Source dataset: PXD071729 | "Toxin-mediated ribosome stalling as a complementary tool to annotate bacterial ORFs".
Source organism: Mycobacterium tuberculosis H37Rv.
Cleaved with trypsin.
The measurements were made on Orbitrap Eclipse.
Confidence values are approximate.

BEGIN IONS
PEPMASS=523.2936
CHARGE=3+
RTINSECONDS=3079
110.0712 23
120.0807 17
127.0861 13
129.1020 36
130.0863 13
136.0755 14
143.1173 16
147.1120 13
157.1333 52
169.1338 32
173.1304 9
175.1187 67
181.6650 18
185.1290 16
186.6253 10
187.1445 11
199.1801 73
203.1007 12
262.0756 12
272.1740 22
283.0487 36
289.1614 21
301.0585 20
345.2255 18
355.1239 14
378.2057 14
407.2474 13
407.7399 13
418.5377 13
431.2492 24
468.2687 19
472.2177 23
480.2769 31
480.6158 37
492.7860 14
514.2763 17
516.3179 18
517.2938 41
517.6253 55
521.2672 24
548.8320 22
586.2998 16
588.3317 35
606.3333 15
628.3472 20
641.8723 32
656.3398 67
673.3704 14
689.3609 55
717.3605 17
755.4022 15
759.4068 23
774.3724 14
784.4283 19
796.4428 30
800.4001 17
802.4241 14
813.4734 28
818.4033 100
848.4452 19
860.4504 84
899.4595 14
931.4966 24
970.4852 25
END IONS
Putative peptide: ERADLAVSGAIGRPR, 99%
Modifications: none | Molecular formula: C65H114N24O21 | Precursor error: -0.0 ppm | Intensity explained: 33% | Backbone bonds with an ion: 9 of 14 | Measured neutral mass: 1566.859 Da
Peaks accounted for: b6 656.3398, y1 175.1187, parent-NH3³⁺ 517.6253, parent-H2O³⁺ 517.2938, y14³⁺ M+1 480.6158, y13²⁺ 641.8723, y14³⁺ 480.2769, y8-NH3 796.4428, y8 813.4734, b10 970.4852, b4 472.2177, y11²⁺ 548.8320, y2 272.1740, y4-NH3 468.2687, b7 755.4022, b9 899.4595, b7²⁺ 378.2057